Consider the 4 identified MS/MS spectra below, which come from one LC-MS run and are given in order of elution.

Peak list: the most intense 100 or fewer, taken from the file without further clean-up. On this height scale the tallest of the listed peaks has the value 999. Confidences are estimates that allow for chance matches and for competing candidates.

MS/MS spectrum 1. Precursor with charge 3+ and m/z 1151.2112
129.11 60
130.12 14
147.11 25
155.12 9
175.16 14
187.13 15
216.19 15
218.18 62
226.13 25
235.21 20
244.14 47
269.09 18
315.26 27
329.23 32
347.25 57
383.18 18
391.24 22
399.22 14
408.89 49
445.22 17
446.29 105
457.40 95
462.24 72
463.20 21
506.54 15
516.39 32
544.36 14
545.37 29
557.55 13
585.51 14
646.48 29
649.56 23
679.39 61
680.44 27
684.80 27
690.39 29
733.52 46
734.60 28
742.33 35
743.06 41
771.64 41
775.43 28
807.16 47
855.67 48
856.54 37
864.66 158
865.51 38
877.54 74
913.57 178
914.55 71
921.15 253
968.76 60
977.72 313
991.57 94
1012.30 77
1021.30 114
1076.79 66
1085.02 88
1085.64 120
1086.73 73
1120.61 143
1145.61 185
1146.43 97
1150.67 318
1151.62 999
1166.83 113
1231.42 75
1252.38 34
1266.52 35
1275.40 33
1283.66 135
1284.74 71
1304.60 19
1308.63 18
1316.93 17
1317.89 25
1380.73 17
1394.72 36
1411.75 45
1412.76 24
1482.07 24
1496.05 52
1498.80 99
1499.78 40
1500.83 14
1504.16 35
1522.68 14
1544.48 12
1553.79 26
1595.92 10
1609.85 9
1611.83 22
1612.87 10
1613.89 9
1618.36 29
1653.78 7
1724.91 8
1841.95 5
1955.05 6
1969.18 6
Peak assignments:
y1 +K	147.11
y2 +A	218.18
y3 +E	347.25
y4 +V	446.29
y5 +V	545.37
y6 +T	646.48
y7 +S	733.52
y9 +GS	877.54
y10 +N	991.57
y11 +E	1120.61
y12 +Y	1283.66
y13 +Q	1411.75
y14 +S	1498.80
y15 +L	1611.83
y16 +L	1724.91
y18 +ED	1969.18
y23(2+)	1275.40
y27(2+)	1496.05
b2 +KD	244.14
b3 +F	391.24
b4 +A	462.24
b7 +PSE	775.43
b10(2+) +KHE	585.51
b11(2+) +Q	649.56
b12(2+) +A	684.80
b13(2+) +D	742.33
b14(2+) +E	807.16
b15(2+) +D	864.66
b16(2+) +L	921.15
b17(2+) +L	977.72
b19(2+) +SQ	1085.02
b20(2+) +Y	1166.83
b21(2+) +E	1231.42
b23(2+) +NG	1316.93
b27(2+)	1504.16
y1-H2O	129.11
y3-H2O	329.23
b2-H2O	226.13
b4-NH3	445.22
b15-H2O(2+)	855.67
b17-H2O(2+)	968.76
b18-H2O(2+)	1012.30
b28-H2O(2+)	1544.48
a2	216.19
b18(2+) or y28(3+)	1021.30
p-H2O(3+)	1145.61
b4+i	463.20
y7+i	734.60
y12+i	1284.74
y13+i	1412.76
y14+i	1499.78
Assignment: KDFAPSEKHEQADEDLLSQYENGSSTVVEAK
Confidence in the match: secure, 99%

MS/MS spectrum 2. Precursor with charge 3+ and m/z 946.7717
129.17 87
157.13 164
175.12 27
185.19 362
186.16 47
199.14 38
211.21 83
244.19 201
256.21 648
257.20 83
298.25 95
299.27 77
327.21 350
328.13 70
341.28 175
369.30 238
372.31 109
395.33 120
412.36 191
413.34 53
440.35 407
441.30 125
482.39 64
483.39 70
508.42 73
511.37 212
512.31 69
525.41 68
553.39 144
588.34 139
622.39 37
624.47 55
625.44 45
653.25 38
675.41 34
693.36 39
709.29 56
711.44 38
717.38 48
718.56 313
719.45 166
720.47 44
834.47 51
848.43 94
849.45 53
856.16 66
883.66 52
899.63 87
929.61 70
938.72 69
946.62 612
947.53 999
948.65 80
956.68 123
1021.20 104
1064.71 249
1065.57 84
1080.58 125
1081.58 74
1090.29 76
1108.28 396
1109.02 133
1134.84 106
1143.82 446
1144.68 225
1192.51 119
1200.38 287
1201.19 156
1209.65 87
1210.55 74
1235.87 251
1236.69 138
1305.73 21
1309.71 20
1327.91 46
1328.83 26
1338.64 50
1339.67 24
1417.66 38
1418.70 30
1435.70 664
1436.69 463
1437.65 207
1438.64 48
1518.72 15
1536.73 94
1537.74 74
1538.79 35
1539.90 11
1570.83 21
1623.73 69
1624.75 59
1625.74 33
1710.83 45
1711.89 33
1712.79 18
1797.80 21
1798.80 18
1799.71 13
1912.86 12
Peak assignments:
y2 +PK	244.19
y3 +K	372.31
y5 +SE	588.34
y6 +M	719.45
y7 +E	848.43
y9 +CE	1080.58
y10 +E	1209.65
y11 +E	1338.64
y12 +P	1435.70
y12(2+)	718.56
y13 +T	1536.73
y14 +S	1623.73
y15 +S	1710.83
y15(2+)	856.16
y16 +S	1797.80
y16(2+)	899.63
y17(2+) +N	956.68
y18(2+) +E	1021.20
y19(2+) +S	1064.71
y20(2+) +S	1108.28
y21(2+) +A	1143.82
y22(2+) +L	1200.38
y23(2+) +A	1235.87
y25(2+) +AL	1327.91
b2 +LA	185.19
b3 +A	256.21
b4 +L	369.30
b5 +A	440.35
b6 +L	553.39
b7 +A	624.47
b8 +S	711.44
y1-H2O	129.17
y4-H2O	483.39
y10-NH3	1192.51
y12-H2O	1417.66
y13-H2O	1518.72
a2	157.13
a4	341.28
a5	412.36
a6	525.41
b5+i	441.30
y6+i	720.47
y7+i	849.45
y9+i	1081.58
y10+i	1210.55
y11+i	1339.67
y12+i	1436.69
y13+i	1537.74
y14+i	1624.75
y15+i	1711.89
y16+i	1798.80
Assignment: LAALALASSENSSSTPEECEEMSEKPK
Confidence in the match: secure, 99%

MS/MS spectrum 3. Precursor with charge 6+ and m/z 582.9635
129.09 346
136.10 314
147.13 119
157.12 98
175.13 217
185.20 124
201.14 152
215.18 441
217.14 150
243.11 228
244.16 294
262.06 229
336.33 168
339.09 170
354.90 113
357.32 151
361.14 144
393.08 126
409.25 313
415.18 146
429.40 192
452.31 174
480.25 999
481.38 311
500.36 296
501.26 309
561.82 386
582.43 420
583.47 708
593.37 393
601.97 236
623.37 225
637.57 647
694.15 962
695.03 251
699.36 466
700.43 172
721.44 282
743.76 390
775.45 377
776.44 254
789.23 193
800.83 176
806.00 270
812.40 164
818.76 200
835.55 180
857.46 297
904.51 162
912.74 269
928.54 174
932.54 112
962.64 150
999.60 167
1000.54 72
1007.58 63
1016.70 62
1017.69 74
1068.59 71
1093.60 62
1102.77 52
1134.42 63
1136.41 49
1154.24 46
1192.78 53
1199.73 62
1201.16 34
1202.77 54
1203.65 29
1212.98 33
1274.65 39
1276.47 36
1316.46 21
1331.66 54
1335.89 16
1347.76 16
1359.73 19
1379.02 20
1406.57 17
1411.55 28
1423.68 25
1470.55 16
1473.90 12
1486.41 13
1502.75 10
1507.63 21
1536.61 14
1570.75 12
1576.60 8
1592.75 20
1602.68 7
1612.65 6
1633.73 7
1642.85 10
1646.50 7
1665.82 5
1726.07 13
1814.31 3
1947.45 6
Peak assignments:
y1 +K	147.13
y2 +P	244.16
y3 +L	357.32
y5 +HE	623.37
y6 +A	694.15
y7 +Y	857.46
y7(2+)	429.40
y8 +A	928.54
y9 +A	999.60
y9(2+)	500.36
y10 +C	1102.77
y14(2+)	789.23
y15 +G	1633.73
y25(3+)	932.54
b2 +VT	201.14
b6	699.36
b7 +I	812.40
y1-H2O	129.09
a11	1199.73
immonium Y	136.10
y6+i	695.03
b6+i	700.43
y9+i	1000.54
Assignment: VTNRDIICQIAYARIEGDM(ox)IVCAAYAHELPK
Confidence in the match: secure, 99%

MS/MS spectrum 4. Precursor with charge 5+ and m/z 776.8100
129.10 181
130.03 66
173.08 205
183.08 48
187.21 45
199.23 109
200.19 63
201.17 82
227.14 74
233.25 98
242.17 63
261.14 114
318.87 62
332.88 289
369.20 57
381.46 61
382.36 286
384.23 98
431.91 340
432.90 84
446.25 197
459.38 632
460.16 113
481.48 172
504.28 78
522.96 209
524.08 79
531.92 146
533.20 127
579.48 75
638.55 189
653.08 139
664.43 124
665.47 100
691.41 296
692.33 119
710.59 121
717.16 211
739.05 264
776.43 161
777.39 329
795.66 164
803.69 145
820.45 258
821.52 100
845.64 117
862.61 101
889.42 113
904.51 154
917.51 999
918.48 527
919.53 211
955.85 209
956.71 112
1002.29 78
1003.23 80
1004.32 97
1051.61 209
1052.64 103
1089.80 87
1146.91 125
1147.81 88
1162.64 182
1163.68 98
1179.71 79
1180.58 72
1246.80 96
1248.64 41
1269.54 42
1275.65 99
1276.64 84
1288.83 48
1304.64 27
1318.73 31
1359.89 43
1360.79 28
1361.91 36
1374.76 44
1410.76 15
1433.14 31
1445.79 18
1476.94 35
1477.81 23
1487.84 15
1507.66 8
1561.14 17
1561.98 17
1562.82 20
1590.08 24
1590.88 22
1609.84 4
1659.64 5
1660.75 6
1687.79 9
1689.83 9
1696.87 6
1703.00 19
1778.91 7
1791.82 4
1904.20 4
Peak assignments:
y4	446.25
y5 +S	533.20
y7 +GT	691.41
y8 +E	820.45
y9 +P	917.51
y9(2+)	459.38
y12 +DDV	1246.80
y13 +L	1359.89
y15 +HI	1609.84
y16 +S	1696.87
y21(2+)	1089.80
y25(2+)	1288.83
b2 +SI	201.17
b6	664.43
b6(2+)	332.88
b7(2+) +V	382.36
b8 +V	862.61
b8(2+)	431.91
b9(2+) +V	481.48
b10(2+) +T	531.92
b12 +LE	1304.64
b12(2+)	653.08
b13(2+) +D	710.59
b14 +G	1476.94
b14(2+)	739.05
b15 +I	1590.08
b15(2+)	795.66
b16 +I	1703.00
b23(3+)	803.69
b27(2+)	1433.14
b27(3+)	955.85
y1-H2O	129.10
b2-H2O	183.08
b8-NH3	845.64
a2	173.08
y7+i	692.33
y8+i	821.52
y9+i	918.48
y13+i	1360.79
b14+i	1477.81
b15+i	1590.88
Assignment: SIKPTHVVVTLEDGIIGCIHASHILDDVPEGTSPTTK
Confidence in the match: secure, 99%

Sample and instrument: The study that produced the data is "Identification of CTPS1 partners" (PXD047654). Source species: Homo sapiens. The study asks which proteins associate with the CTP synthetase CTPS1. GFP-tagged CTPS1 or GFP alone was stably expressed in CTPS1-knockout HEK293T cells and pulled down with anti-GFP beads for interactor identification by LC-MS/MS, with four independent samples per bait. Sample details: strain: HEK293T; material: cells; extract: GFP-Trap immunoprecipitate, on-bead tryptic digest. Digestion: trypsin. Data were collected with HCD fragmentation on Orbitrap Fusion. MS2 resolution: low (0.5 m/z tolerance).